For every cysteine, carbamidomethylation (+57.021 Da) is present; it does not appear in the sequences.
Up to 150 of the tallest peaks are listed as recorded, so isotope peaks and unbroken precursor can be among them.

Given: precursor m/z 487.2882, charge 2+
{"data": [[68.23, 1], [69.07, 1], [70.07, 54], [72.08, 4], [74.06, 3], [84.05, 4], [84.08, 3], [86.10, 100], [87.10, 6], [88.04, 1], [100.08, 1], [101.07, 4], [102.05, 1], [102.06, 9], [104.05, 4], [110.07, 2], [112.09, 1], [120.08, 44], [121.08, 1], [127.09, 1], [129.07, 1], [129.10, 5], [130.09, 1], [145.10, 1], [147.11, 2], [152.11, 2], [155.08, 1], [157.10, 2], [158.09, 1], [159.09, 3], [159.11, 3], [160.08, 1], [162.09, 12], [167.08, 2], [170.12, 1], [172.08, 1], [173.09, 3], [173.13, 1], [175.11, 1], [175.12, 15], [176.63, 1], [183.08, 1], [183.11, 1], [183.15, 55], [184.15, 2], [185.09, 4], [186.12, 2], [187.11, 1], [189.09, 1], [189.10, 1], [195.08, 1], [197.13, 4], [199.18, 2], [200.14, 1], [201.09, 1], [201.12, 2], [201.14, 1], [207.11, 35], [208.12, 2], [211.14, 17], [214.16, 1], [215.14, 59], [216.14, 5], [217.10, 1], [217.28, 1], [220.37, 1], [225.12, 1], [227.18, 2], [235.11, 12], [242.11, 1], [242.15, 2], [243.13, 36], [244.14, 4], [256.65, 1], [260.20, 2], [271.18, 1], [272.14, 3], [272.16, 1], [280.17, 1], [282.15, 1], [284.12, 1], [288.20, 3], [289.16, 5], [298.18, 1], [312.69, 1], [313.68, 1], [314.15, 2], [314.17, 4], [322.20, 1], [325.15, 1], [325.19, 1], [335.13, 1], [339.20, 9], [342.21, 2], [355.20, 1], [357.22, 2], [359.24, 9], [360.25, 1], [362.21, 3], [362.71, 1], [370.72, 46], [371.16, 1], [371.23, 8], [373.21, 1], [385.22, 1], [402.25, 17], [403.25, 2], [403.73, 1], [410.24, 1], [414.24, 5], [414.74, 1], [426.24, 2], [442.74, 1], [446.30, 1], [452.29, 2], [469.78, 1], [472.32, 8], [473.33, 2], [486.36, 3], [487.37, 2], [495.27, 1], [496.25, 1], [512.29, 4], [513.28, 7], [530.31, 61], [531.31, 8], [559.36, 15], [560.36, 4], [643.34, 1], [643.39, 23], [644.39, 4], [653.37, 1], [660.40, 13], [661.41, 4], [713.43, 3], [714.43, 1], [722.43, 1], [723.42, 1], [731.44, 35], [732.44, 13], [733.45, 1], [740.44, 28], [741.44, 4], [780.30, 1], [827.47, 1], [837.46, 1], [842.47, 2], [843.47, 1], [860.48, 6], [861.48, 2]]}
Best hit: LEATSLALR [firm]
Molecular formula: C42H76N12O14 | Intensity explained: 39% | Bond coverage: 8 of 8 | Protein match: IQ motif containing GTPase activating protein 2 (iqgap2, A0A8C4IQQ0) | Protein positions: 1138-1146 | Precursor neutral mass: 972.562 Da | Order taken from the database: none
Peak assignments: immonium T 74.06; immonium E-H2O 84.05; immonium L/I 86.10; immonium L/I M+1 87.10; immonium E 102.06; immonium R-NH3 112.09; y1-NH3 158.09; y1 175.12; a2 215.14; a2 M+1 216.14; b2-H2O 225.12; b2 243.13; b2 M+1 244.14; y2-NH3 271.18; SLA internal 272.16; y2 288.20; b3 314.17; y3-NH3 342.21; y7-H2O++ 357.22; y3 359.24; y3 M+1 360.25; ATSL internal 373.21; y4 472.32; y4 M+1 473.33; y5 559.36; y5 M+1 560.36; y6 660.40; y6 M+1 661.41; y7-H2O 713.43; y7-H2O M+1 714.43; y7 731.44; y7 M+1 732.44; y7 M+2 733.45; y8-H2O 842.47; y8-H2O M+1 843.47; y8 860.48; y8 M+1 861.48
Looks chimeric with: FSPIQINR/2 at m/z 487.77, with b2 235.11; y2 289.16; y3 402.25; y4 530.31; y5 643.39; y6 740.44; y7 827.47

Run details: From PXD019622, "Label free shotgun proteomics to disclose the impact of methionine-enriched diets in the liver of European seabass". Species of origin: Dicentrarchus labrax. Protease for the digest: trypsin. Mass spectrometer: Q Exactive.